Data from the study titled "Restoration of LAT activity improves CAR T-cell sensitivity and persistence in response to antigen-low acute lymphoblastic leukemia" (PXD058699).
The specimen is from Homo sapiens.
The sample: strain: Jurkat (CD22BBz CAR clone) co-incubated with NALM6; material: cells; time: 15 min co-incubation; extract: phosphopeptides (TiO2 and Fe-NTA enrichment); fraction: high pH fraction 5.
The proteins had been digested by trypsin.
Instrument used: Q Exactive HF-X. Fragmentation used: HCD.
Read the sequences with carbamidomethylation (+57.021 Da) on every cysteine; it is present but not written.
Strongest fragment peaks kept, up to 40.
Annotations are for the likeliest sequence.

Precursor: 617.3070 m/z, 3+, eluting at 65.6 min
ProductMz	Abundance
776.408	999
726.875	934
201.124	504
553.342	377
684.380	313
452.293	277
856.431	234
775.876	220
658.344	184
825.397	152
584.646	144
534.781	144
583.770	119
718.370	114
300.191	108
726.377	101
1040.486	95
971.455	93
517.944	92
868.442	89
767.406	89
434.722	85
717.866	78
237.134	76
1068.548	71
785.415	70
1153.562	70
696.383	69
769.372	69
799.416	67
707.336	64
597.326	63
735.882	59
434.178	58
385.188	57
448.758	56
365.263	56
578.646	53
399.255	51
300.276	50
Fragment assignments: 365.263 is y3, 452.293 is y4, 553.342 is y5, 684.380 is y6, 799.416 is y7, 856.431 is y8, 971.455 is y9, 707.336 is y12++, 775.876 is y13++, 825.397 is y14++, 201.124 is b2, 300.191 is b3, 583.770 is b10++, 1040.486 is y10-H3PO4, 1153.562 is y11-H3PO4, 658.344 is y12-H3PO4++, 726.875 is y13-H3PO4++, 776.408 is y14-H3PO4++, 448.758 is b8-H3PO4++, 1068.548 is b10-H3PO4, 534.781 is b10-H3PO4++, 584.646 is precursor-H3PO4+++, 237.134 is internal VH, 399.255 is internal VHR[+6.0201]
What it could be:
  SLVHR[+6.0201]LS[+79.9663]DGDMTSALR[+6.0201]	firm
Modifications: a heavy SILAC label on R5, phosphorylation on S7 and a heavy SILAC label on R16
Theoretical neutral mass: 1848.8956 Da
Share of listed intensity explained: 82%
Bond coverage: 10 of 15
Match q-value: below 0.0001
Protein match: ATR-interacting protein (ATRIP, Q8WXE1)
Residues: 512-527
Taxon: Homo sapiens
Residues whose order the peaks leave open: S1-L2, R5-S7, A14-R16